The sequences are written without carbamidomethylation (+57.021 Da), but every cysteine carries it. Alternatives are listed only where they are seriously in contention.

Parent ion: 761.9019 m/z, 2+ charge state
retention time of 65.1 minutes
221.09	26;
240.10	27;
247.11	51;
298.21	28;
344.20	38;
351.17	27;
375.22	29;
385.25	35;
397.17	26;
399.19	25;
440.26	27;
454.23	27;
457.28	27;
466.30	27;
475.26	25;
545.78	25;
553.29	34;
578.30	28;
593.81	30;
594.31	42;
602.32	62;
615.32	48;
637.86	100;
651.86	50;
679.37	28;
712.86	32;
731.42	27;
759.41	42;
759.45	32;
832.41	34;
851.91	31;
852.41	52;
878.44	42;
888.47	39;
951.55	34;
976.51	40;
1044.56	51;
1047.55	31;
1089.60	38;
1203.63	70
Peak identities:
221.09: y2 +AM
344.20: b3 +VPF
457.28: b4 +L
976.51: b8
1089.60: b9 +I
1203.63: b10 +N
602.32: b10^2+
651.86: b11^2+ +V
593.81: b10-NH3^2+
594.31: b10-NH3^2+ iso1
Possible peptides:
1. VPFLDKEFINVAM	75%
2. VPFLDKEFLNVAM	20%
I/L variants: identical fragment masses.
Neutral mass: 1521.789 Da

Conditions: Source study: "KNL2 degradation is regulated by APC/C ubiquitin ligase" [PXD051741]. The sample was prepared from Arabidopsis thaliana. The sample: extract: IgG bead affinity purification, in-gel tryptic digest. The protease used was trypsin. For these measurements the instrument was maXis.